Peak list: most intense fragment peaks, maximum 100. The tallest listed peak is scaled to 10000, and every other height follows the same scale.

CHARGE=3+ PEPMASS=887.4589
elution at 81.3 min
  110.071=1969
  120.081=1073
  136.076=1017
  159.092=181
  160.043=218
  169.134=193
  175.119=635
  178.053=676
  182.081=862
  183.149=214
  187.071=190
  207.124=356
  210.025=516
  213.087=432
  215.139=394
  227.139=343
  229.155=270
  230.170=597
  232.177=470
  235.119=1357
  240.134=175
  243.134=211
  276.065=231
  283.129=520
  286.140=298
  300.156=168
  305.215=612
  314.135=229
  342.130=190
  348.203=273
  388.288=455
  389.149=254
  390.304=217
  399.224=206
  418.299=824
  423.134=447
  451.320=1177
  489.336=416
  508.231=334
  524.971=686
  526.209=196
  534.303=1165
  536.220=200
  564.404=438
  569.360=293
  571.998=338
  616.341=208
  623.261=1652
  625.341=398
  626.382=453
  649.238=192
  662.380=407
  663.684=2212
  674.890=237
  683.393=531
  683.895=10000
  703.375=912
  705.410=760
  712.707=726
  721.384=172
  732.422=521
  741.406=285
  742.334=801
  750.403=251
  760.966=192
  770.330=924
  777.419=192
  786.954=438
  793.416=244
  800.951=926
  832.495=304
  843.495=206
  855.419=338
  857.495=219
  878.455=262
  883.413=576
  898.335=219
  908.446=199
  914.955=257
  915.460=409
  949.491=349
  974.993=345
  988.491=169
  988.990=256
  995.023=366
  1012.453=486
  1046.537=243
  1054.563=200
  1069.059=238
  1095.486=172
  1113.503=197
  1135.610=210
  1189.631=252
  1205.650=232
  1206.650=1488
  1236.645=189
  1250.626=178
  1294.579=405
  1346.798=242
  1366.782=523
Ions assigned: Imm-H 110.071, Imm-F 120.081, Imm-Y 136.076, y1 182.081, y2 283.129, intact tag 305.215, internal-PHL 348.203, internal-LC[Carbamidomethyl]D 389.149, a1 390.304, b1 418.299, internal-C[Carbamidomethyl]DF 423.134, b2 489.336, internal-PHLC[Carbamidomethyl] 508.231, internal-HLC[Carbamidomethyl]D 526.209, internal-LC[Carbamidomethyl]DF 536.220, b5^2 569.360, internal-PHLC[Carbamidomethyl]D 623.261, b6^2 626.382, internal-DK[TMTpro]N 662.380, b7-H2O^2 674.890, b7^2 683.895, b4 705.410, b8^2 732.422, internal-PHLC[Carbamidomethyl]DF 770.330, b9^2 800.951, b10^2 857.495, b12^2 995.023, y10 1294.579, b7 1366.782
Plausible peptides:
1. [TMTpro]-LATDK[TMTpro]NDPHLC[Carbamidomethyl]DFIETY: 99%
Elemental formula: C106[13C]14H184N24[15N]4O37S
Calculated monoisotopic mass: 2659.3449 Da
Precursor mass error: +3.7 ppm
Source protein: Ferritin heavy chain (Fth1, P09528)
Taxon: Mus musculus
Measured neutral mass: 2659.355 Da
Specificity: one end was not made by the enzyme
Stretches of unproven order: T3-D4, C11-D12, F13-E15

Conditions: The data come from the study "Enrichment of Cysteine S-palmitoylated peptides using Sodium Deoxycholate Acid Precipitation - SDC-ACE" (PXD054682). Species listed for the study: Acyrthosiphon pisum and Mus musculus. Carbonate membrane enrichment, NEM blocking of free cysteines, Lys-C/trypsin digestion, TMTpro labelling, SDC acid precipitation, DTT de-palmitoylation and iodoacetamide alkylation, high-pH RP fractionation into 20 fractions; nanoLC C18, Orbitrap Exploris 480, HCD. The enzyme used for digestion was trypsin. Peptide fragmentation: HCD.